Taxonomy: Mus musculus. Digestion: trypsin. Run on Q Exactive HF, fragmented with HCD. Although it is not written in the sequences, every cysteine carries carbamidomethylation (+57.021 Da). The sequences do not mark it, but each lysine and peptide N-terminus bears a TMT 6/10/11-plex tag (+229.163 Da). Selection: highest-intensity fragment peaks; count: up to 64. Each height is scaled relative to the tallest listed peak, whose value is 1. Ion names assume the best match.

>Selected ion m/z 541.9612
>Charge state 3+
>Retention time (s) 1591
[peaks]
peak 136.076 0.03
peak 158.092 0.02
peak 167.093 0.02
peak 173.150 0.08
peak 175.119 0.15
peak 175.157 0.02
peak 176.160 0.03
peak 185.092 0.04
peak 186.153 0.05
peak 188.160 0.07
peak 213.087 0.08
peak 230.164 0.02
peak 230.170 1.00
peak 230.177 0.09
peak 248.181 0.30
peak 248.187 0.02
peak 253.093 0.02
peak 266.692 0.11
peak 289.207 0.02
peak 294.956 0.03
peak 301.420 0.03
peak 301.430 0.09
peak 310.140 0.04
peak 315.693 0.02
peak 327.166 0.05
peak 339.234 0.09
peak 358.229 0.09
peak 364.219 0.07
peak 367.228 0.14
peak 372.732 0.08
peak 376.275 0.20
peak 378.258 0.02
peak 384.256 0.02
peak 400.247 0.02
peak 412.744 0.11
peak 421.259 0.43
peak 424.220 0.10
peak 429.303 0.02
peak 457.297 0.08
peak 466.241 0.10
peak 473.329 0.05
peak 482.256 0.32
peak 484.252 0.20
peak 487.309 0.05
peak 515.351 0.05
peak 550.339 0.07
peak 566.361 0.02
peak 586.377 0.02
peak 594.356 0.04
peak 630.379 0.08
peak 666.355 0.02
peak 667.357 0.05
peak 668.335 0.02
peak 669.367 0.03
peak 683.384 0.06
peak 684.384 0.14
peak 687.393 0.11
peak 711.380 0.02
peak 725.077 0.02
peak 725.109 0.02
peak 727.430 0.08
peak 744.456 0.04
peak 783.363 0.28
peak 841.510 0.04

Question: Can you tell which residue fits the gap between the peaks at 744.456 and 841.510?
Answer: Measured gap 97.054 versus residue mass 97.053: a match to proline (P).

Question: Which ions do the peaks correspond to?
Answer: 376.28: y1+ +K | 266.69: y2++ +R | 744.46: y4+ +PD | 372.73: y4++ | 841.51: y5+ +P | 421.26: y5++ | 367.23: b1+ +H | 482.26: b2+ +D | 668.34: b3+ +W | 783.36: b4+ +D | 515.35: y2-NH3+ | 630.38: y3-NH3+ | 315.69: y3-NH3++ | 727.43: y4-NH3+ | 364.22: y4-NH3++ | 412.74: y5-NH3++ | 339.23: a1+ | 310.14: int. DPP | 466.24: int. PPDR | 230.17: intact tag

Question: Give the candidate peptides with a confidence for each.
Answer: HDWDPPDRK
ID confidence: 0.99

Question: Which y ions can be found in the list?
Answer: y1, y2, y4 and y5.

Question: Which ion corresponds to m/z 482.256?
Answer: The peak at m/z 482.256 is assigned to b2+, which represents the first 2 residues (HD), charge 1+.

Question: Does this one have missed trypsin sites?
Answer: 1 in total, after R8.

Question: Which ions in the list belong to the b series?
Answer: b1, b2, b3 and b4.